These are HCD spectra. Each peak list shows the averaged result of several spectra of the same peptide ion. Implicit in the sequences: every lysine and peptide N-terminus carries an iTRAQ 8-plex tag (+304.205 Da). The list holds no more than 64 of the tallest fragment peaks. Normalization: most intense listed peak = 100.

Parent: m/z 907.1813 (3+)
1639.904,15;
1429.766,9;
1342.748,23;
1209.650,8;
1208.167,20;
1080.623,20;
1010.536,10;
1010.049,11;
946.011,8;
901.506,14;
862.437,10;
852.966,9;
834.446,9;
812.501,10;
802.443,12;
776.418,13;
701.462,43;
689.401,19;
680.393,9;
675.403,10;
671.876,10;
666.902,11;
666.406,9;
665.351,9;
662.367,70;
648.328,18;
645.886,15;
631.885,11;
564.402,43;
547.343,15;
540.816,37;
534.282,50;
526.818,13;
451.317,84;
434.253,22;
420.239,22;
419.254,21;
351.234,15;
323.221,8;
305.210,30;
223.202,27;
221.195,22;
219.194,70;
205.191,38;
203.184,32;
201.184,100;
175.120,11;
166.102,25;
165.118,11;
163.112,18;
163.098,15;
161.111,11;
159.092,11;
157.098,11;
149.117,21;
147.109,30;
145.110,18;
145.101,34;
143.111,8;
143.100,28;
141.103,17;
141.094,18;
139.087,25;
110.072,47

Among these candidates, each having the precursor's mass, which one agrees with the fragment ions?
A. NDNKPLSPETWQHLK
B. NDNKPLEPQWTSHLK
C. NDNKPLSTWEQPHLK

Candidate A: NDNKPLSPETWQHLK. The matched b and y ions number 19 for A, 13 for B and 16 for C.

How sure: secure, 99%
Explained peaks:
451.317: y1
534.282: b2
110.072: immonium H
701.462: y3
564.402: y2
540.816: b4(2+)
305.210: intact tag
1342.748: y8
419.254: b1
1080.623: b4
689.401: b7(2+)
648.328: b3
351.234: y3(2+)
645.886: b6(2+)
1639.904: y11
901.506: p-17(3+)
802.443: b9(2+)
159.092: immonium W
1010.049: b12(2+)
812.501: y4-17
671.876: y8(2+)
1010.536: b12(2+) M+1
680.393: b7-18(2+)
852.966: b10(2+)
1429.766: y9
946.011: b11(2+)